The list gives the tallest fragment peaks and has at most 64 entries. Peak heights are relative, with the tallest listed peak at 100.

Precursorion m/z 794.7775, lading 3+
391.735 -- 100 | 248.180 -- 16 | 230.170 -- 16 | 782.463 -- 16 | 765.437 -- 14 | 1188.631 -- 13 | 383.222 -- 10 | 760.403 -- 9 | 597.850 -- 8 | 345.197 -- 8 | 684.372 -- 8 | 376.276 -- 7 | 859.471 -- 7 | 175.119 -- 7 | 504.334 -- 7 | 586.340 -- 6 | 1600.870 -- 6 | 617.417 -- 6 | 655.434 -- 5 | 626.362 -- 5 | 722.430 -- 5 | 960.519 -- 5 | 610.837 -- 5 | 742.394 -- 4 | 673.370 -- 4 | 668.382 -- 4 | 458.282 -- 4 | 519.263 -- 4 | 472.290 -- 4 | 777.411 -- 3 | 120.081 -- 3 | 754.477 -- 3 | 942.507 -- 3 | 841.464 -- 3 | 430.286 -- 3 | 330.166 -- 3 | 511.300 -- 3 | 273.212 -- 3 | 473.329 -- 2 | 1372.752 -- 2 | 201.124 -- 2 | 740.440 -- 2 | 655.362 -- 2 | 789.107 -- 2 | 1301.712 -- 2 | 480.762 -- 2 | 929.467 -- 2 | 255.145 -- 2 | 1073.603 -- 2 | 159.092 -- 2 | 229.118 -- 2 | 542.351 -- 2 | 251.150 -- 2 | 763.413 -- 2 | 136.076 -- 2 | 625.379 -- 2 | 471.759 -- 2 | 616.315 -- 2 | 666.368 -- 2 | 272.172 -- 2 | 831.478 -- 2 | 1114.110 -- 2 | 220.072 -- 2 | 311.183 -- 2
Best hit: [TMT6plex]-DLQSSVTLDLALDPGRLSPR, probability 99%
Molecular formula: C100[13C]4H177N28[15N]O34
Calculated mass: 2381.3117 Da
Precursor error: -0.4 ppm
Species: Homo sapiens
Order taken from the database: L12-D13, P14-R16, L17-S18
What each peak is:
391.735 y7++
230.170 tag ion
782.463 y7
765.437 y7-NH3
1188.631 b9
383.222 y7-NH3++
760.403 b5
597.850 y11++
345.197 b1
859.471 b6
175.119 y1
586.340 b3
1600.870 b13
960.519 b7
742.394 b5-H2O
673.370 b4
668.382 y6-NH3
458.282 b2
472.290 y4
942.507 b7-H2O
841.464 b6-H2O
430.286 a2
330.166 internal TLD
511.300 internal PGRLS
1372.752 b11
201.124 internal VT
655.362 y12++
789.107 parent-NH3+++
1301.712 b10
255.145 y2-NH3
1073.603 b8
229.118 internal LD
272.172 y2
831.478 a6
311.183 internal PGR

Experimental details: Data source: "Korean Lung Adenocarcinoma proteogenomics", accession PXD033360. Taxon: Homo sapiens. Recorded for this sample: material: lung tissue; clinical group: never-smoker lung adenocarcinoma without EGFR or ALK alteration; extract: tryptic peptides, high-pH reversed-phase fraction, global proteome; fraction: 23. Proteins were subjected to digestion with trypsin. Mass spectrometer: Q Exactive. Fragmentation method: HCD.